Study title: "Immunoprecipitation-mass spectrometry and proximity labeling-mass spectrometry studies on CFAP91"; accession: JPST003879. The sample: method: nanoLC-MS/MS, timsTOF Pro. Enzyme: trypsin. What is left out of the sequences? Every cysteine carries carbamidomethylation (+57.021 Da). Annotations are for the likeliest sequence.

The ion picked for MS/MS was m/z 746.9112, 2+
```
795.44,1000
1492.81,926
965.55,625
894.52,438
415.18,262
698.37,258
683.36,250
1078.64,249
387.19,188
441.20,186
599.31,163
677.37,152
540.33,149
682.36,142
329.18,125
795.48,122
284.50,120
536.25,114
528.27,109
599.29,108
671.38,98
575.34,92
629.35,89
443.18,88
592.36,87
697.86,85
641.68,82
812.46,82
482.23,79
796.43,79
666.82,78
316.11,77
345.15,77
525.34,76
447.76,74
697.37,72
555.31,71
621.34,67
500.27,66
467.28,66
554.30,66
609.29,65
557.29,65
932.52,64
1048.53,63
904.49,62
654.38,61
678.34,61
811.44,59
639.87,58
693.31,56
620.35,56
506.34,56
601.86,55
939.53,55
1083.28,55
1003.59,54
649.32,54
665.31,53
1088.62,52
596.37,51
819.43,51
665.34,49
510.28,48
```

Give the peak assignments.
316.11 int(DEA); 329.18 y3-NH3; 387.19 a4; 415.18 b4; 447.76 y8 2+; 500.27 a5; 528.27 b5; 554.30 y5; 575.34 y11 2+; 599.31 b6; 639.87 y12 2+; 665.34 y6-NH3; 682.36 y6; 697.37 y13 2+; 698.37 b7; 795.44 y7; 811.44 b8; 894.52 y8; 939.53 b9; 965.55 y9; 1078.64 y10; 1492.81 precursor

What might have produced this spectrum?
1. VDEAIAVLQAHQAK (confidence 99%)

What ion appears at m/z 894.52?
Ion y8 is the peak at m/z 894.52: the last 8 residues (VLQAHQAK), charge 1+.

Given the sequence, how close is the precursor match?
The theoretical m/z is 746.9095, which gives an error of +2.2 ppm.

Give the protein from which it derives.
Polyadenylate-binding protein (Pabpc6, Q9D4E6), residues 614 to 627.